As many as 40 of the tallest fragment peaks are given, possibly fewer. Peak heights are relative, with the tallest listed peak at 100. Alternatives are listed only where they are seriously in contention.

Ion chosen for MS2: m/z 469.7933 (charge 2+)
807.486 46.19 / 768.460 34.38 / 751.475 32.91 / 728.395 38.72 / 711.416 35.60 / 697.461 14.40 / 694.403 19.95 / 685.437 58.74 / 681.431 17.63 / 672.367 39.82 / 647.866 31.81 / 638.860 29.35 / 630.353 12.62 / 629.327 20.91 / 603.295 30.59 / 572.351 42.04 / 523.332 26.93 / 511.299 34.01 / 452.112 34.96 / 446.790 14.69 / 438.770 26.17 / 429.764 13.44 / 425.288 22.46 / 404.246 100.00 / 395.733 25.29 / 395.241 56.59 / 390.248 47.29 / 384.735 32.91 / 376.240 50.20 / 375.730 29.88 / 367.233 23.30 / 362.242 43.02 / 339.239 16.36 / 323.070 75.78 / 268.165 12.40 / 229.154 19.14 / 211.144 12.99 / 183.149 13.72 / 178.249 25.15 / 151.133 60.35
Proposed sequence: GPVIRQGVL
Match confidence: 99%
Mods: none
Calculated monoisotopic mass: 937.5709 Da
Backbone bonds with an ion: 4 of 8
Source protein: Nephrocystin-4 (NPHP4, O75161)
Location: 40-48
Protein's organism: Homo sapiens
Residues whose order the peaks leave open: G1-V3, Q6-V8
Fragment assignments:
339.239	a4
367.233	b4
395.241	b8-18(2+)
395.733	b8-17(2+)
404.246	b8(2+)
523.332	b5
572.351	y5
685.437	y6
807.486	b8

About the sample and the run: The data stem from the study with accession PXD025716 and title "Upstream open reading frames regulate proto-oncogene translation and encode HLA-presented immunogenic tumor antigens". organism=Homo sapiens. Conditions of this sample: material: CD34-enriched hematopoietic progenitor cells from mobilized blood; clinical group: benign (no hematological malignancy); extract: HLA class I peptides (W6/32 immunoaffinity); method: nano-LC-MS/MS, Orbitrap Fusion Lumos, CID, positive. The peptides were not produced by a protease digestion step. Fragmentation mode: CID.